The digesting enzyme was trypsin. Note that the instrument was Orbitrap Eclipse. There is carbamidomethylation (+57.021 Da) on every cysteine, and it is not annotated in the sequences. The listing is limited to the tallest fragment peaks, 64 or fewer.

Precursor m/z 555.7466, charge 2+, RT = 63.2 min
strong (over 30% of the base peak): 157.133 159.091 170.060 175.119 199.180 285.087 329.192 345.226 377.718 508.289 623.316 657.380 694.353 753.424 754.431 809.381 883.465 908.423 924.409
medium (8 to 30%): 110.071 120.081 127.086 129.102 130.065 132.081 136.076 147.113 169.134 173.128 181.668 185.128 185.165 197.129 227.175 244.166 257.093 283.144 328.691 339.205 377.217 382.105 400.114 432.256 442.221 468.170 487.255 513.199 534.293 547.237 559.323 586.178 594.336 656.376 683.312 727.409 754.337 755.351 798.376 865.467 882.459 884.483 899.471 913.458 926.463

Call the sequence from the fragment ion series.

With m/z 555.7466 and charge 2+, the precursor has a neutral mass of 1109.479 Da.

Stepping through the y ions from the C-terminus, beginning from water plus a proton (19.018):
y1 175.119: +156.101 = R
y3 345.226: +170.107 = tentatively A + V, or G + L/I, order unknown
y4 508.289: +163.063 = Y
y5 623.316: +115.027 = D
y6 694.353: +71.037 = A
y7 809.381: +115.028 = D
y8 924.409: +115.028 = D
Subtract the last y ion from the whole peptide (MH+): 186.08 = W

From these steps alone: WDDADY[gap 170.107]R.

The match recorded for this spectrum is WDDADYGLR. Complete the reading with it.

170.107 = GL (calculated 170.106)
Peptide mass: 1109.478 Da (calculated).

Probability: 99%
Ion assignments:
136.076,imm(Y)
159.091,imm(W)
175.119,y1+
345.226,y3+
508.289,y4+
547.237,precursor-NH3++
623.316,y5+
694.353,y6+
809.381,y7+
924.409,y8+